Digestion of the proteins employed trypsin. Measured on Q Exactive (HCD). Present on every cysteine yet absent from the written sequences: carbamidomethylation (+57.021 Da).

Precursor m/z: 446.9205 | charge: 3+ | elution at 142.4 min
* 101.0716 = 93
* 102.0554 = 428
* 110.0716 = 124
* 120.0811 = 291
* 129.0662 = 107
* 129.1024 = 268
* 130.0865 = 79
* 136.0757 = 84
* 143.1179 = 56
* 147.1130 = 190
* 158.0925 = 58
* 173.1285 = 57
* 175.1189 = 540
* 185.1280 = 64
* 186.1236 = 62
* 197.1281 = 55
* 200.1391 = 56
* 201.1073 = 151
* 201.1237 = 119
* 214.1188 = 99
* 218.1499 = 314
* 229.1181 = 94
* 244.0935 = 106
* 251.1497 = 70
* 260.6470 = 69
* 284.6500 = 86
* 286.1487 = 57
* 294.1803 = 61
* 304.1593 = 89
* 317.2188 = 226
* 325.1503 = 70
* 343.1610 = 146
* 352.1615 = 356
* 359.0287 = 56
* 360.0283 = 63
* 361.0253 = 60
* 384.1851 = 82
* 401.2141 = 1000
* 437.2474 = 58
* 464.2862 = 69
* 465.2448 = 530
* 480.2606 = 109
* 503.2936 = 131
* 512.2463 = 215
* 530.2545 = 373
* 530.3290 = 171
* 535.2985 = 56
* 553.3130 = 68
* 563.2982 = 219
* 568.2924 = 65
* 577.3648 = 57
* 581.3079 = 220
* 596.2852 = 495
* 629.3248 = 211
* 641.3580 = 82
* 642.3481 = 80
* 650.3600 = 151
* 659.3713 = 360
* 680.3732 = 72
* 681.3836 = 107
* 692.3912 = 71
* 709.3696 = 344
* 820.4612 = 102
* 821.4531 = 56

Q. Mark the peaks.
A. imm(E) = 102.06 | imm(F) = 120.08 | y(1)-H2O = 129.10 | y(1)-NH3 = 130.09 | y(1) = 147.11 | b(3)-H2O++ = 158.09 | y(2)-H2O = 200.14 | y(2)-NH3 = 201.12 | y(2) = 218.15 | y(3) = 317.22 | internal-VEN-H2O = 325.15 | internal-VEN = 343.16 | b(4) = 480.26 | y(5) = 530.33 | a(5) = 553.31 | b(5)-H2O = 563.30 | b(5) = 581.31 | y(6)-H2O = 641.36 | y(6)-NH3 = 642.35 | y(6) = 659.37 | b(6) = 680.37

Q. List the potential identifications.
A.
1) KFGFTVENVVAK (high, 99%)

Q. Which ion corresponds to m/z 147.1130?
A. mz=147.1130; ion=y(1); description=the last residue (K), charge 1+

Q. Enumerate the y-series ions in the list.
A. y1, y2, y3, y5 and y6.

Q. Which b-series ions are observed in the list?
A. b4, b5 and b6.